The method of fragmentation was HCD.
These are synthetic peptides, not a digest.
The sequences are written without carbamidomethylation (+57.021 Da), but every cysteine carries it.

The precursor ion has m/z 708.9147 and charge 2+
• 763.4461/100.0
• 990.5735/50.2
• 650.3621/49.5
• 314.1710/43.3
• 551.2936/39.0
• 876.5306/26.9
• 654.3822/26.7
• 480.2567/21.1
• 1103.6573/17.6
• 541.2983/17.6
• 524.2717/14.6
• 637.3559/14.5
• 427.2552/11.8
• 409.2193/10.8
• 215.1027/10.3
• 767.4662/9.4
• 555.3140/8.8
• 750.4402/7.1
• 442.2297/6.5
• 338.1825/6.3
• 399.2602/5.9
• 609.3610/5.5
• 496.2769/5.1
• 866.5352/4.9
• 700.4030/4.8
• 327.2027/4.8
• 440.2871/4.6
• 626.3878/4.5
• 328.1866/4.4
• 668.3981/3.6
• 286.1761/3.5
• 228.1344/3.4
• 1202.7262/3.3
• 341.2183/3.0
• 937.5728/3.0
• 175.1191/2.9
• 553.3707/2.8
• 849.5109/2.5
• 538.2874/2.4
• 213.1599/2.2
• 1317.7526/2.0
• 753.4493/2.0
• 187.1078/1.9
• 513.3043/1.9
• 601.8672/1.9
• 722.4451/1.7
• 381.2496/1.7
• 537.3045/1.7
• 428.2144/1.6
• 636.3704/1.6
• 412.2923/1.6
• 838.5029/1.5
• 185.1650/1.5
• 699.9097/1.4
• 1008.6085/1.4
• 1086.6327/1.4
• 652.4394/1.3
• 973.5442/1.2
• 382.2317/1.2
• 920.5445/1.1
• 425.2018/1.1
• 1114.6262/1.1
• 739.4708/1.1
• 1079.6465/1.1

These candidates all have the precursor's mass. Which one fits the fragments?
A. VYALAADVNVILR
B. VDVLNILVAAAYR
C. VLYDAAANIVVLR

B - VDVLNILVAAAYR. Matches (b and y ions) = 2 for A, 23 for B and 3 for C.

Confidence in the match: 0.99
Assigned peaks:
- y1+, 175.1191
- y2+, 338.1825
- y3+, 409.2193
- y4+, 480.2567
- y5+, 551.2936
- y6+, 650.3621
- y7+, 763.4461
- y8+, 876.5306
- y9+, 990.5735
- y10+, 1103.6573
- y11+, 1202.7262
- y11++, 601.8672
- y12+, 1317.7526
- b2+, 215.1027
- b3+, 314.1710
- b4+, 427.2552
- b5+, 541.2983
- b6+, 654.3822
- b7+, 767.4662
- b8+, 866.5352
- b9+, 937.5728
- b10+, 1008.6085
- b11+, 1079.6465
- y9-NH3+, 973.5442
- y10-NH3+, 1086.6327
- b5-NH3+, 524.2717
- b6-H2O+, 636.3704
- b6-NH3+, 637.3559
- b7-NH3+, 750.4402
- b8-NH3+, 849.5109
- b9-NH3+, 920.5445
- a2+, 187.1078
- a3+, 286.1761
- a4+, 399.2602
- a5+, 513.3043
- a6+, 626.3878
- a7+, 739.4708
- precursor-H2O++, 699.9097
- precursor-NH3++, 700.4030
- internal-VL-CO, 185.1650
- internal-VL, 213.1599
- internal-LN, 228.1344
- internal-VLN, 327.2027
- internal-DVL, 328.1866
- internal-LNI, 341.2183
- internal-VLNI, 440.2871
- internal-DVLN, 442.2297